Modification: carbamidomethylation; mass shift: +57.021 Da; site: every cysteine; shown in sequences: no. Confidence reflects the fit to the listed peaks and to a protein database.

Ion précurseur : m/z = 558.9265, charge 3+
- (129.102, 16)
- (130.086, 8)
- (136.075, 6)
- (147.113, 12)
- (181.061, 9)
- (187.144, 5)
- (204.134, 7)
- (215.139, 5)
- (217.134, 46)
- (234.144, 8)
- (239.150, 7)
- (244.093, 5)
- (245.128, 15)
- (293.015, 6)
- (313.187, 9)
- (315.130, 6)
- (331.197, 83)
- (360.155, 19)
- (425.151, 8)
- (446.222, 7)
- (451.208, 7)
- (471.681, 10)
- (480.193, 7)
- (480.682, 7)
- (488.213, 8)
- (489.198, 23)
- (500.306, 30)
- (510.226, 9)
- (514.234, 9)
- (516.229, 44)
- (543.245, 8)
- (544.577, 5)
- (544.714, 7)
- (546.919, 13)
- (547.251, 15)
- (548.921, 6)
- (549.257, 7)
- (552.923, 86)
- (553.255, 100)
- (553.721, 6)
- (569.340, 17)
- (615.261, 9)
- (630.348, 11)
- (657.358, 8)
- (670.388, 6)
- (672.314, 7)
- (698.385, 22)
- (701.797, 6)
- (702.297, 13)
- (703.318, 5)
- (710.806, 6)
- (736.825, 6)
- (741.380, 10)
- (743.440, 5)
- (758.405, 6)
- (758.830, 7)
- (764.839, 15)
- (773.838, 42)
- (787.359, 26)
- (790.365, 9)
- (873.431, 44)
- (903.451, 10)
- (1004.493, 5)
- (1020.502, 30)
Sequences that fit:
1) VRALEESNYELEGK, carrying a calcium ion in place of two protons (+37.947 Da) at an undetermined site: low
Neutral mass: 1673.758 Da
Annotated peaks: 553.255 -> precursor-NH3 3+ | 552.923 -> precursor-H2O 3+ | 489.198 -> y8 2+ | 698.385 -> b6 | 569.340 -> b5 | 129.102 -> y1-H2O | 764.839 -> b13 2+ | 147.113 -> y1 | 615.261 -> b10 2+ | 130.086 -> y1-NH3 | 480.193 -> y8-H2O 2+ | 544.714 -> y9-H2O 2+ | 204.134 -> y2 | 480.682 -> y8-NH3 2+ | 239.150 -> b2-NH3 | 670.388 -> a6 | 553.721 -> y9 2+ | 136.075 -> imm Y

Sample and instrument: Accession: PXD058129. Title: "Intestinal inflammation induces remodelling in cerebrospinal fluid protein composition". The biological material was derived from Mus musculus. Experimental condition: material: cerebrospinal fluid; extract: ENRICH-iST bead enrichment. Protease used: trypsin. Data were collected on Q Exactive.